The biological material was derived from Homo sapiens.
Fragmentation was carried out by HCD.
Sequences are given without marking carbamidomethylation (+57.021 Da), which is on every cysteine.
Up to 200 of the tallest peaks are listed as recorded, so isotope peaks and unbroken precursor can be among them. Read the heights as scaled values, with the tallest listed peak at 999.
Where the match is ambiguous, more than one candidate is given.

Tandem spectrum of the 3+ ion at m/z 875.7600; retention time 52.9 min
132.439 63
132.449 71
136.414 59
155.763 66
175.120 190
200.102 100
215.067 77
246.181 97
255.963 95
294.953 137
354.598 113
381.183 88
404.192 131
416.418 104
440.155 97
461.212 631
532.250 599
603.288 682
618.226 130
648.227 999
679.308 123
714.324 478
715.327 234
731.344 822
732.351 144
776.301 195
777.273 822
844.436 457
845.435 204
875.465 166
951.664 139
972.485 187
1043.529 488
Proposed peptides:
1. SEAGPSSVPDLALASEAAQLQAAGNDR (highly likely, 90%)
PTMs: none
Matched intensity: 59%
Organism: Homo sapiens
Neutral mass: 2624.258 Da
Assignments:
175.120,y1
404.192,y3
461.212,y4
532.250,y5
603.288,y6
731.344,y7
844.436,y8
972.485,y9
1043.529,y10
714.324,y7-NH3
200.102,int(AQ)
715.327,y7-NH3 13C
732.351,y7 13C
845.435,y8 13C